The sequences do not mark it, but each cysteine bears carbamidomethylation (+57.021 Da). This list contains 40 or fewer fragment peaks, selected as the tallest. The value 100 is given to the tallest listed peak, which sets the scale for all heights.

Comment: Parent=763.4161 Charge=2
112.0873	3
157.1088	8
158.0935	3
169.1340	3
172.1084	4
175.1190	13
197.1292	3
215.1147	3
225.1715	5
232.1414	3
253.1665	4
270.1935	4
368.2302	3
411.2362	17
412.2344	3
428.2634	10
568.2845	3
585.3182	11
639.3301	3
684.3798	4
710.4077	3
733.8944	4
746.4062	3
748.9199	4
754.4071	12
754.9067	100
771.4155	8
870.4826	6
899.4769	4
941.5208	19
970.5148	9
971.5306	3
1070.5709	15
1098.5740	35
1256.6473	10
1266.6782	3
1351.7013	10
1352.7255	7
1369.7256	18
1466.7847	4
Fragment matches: {"y1": 175.1190, "y2": 232.1414, "y4": 428.2634, "y7": 684.3798, "y8": 771.4155, "y9": 870.4826, "y10": 941.5208, "y11": 1070.5709, "y12": 1256.6473, "y13": 1369.7256, "b2": 270.1935, "b4": 585.3182, "b8": 899.4769, "b9": 970.5148, "b10": 1098.5740, "y1-18": 157.1088, "y1-17": 158.0935, "y2-17": 215.1147, "y4-17": 411.2362, "b2-17": 253.1665, "b4-17": 568.2845, "b5-17": 639.3301, "precursor-18^2": 754.4071, "precursor-17^2": 754.9067, "internal-PV-28": 169.1340, "internal-PV": 197.1292, "imm(R-17)": 112.0873}
Proposed sequence: RLWEAVSGAQPVGR (confidence 0.99)
PTMs: none | Chemical formula: C67H108N22O19 | Monoisotopic mass: 1524.8161 Da | Error: +1.0 ppm | Protein's organism: Homo sapiens | Neutral mass: 1524.818 Da

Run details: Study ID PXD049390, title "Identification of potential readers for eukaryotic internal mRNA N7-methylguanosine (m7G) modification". This one is from Homo sapiens. The sample: strain: HepG2; material: cell lysate; extract: biotinylated RNA probe streptavidin pull-down; fraction: gel band 06. The proteins had been digested by trypsin. The mass spectrometer used for acquisition was Orbitrap Fusion Lumos.